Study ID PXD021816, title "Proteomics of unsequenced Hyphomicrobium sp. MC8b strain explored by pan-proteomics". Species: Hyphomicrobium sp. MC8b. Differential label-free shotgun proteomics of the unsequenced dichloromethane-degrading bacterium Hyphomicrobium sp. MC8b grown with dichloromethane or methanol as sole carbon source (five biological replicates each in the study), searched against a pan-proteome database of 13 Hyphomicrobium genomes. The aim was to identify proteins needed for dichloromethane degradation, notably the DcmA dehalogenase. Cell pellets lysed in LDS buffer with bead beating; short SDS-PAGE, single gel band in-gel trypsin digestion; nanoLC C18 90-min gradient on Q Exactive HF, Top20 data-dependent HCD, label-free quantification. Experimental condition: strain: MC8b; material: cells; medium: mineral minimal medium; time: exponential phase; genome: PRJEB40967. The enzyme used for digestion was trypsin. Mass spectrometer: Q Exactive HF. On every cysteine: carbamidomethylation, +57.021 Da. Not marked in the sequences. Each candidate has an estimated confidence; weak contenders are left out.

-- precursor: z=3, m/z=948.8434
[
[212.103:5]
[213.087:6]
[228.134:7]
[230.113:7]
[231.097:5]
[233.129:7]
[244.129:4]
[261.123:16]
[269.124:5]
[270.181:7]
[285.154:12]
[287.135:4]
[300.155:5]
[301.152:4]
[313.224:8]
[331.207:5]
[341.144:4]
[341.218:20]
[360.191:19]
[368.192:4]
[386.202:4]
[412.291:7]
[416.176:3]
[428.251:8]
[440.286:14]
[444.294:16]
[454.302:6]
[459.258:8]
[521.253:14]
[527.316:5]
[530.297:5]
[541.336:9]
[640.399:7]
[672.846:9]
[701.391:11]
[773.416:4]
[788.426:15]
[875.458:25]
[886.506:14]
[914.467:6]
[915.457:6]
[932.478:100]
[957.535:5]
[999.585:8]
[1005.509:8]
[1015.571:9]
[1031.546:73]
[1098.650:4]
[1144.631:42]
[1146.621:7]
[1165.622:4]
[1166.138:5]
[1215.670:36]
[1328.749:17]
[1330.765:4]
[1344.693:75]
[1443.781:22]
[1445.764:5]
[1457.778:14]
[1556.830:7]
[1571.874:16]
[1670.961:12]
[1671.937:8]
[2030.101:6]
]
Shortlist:
1) VGQTETQAPYVVKDIAIVGSSGAELGVR (prob. 99%)
Modifications: none | Molecular formula: C124H206N34O42 | Calculated mass: 2843.5029 Da | Precursor error: +1.9 ppm | Measured neutral mass: 2843.508 Da
Marked peaks: 932.478 y10, 1344.693 y26^2+, 1031.546 y11, 1144.631 y12, 1215.670 y13, 875.458 y9, 1443.781 y15, 341.218 internal-AIVG, 360.191 internal-PYV, 1328.749 y14, 1571.874 y16, 261.123 internal-PY, 444.294 y4, 788.426 y8, 285.154 b3, 1670.961 y17, 701.391 y7, 1015.571 y20^2+, 459.258 internal-PYVV, 428.251 internal-KDIA, 270.181 internal-IVG, 233.129 internal-PY-28, 230.113 internal-QT, 213.087 internal-TE-18, 914.467 y10-18, 915.457 y10-17, 2030.101 y20, 300.155 internal-DIA, 269.124 internal-GQT-18, 331.207 y3, 212.103 internal-QT-18, 231.097 internal-TE, 386.202 b4, 1165.622 y23^2+, 287.135 internal-GQT, 301.152 internal-TQA, 368.192 b4-18, 244.129 internal-KD, 416.176 internal-GQTE